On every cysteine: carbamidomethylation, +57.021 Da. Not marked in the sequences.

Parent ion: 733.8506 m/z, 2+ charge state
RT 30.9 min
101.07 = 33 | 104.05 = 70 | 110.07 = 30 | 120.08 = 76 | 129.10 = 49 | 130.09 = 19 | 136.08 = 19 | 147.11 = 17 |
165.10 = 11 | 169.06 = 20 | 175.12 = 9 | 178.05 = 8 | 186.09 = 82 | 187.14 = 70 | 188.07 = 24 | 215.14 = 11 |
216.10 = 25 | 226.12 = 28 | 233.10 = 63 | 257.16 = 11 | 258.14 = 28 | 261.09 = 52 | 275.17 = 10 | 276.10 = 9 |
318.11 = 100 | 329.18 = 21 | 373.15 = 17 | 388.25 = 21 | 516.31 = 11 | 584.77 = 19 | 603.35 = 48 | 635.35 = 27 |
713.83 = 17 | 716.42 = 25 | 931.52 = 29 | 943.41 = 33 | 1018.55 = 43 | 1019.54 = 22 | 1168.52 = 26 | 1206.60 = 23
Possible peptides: {"MEGMSSQLSQLQK": "firm, 99%"}
Chemical formula: C59H103N17O22S2
Monoisotopic mass: 1465.6905 Da
Mass error: -2.6 ppm
Share of listed intensity explained: 56%
Cleavages seen: 10 of 12
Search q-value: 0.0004
Precursor neutral mass: 1465.687 Da
Assignments: 101.07 immonium Q, 104.05 immonium M, 129.10 y1-H2O, 130.09 y1-NH3, 147.11 y1, 216.10 internal SQ, 233.10 a2, 257.16 y2-H2O, 258.14 y2-NH3, 261.09 b2, 275.17 y2, 276.10 internal GMS, 318.11 b3, 329.18 internal SQL, 388.25 y3, 516.31 y4, 603.35 y5, 716.42 y6, 931.52 y8, 1018.55 y9, 1206.60 y11

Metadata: Derived from Salmo salar. Sample conditions: material: skin mucus; time: 7 weeks of feeding. Digestion of the proteins employed trypsin. How were the spectra acquired? On Q Exactive, using HCD.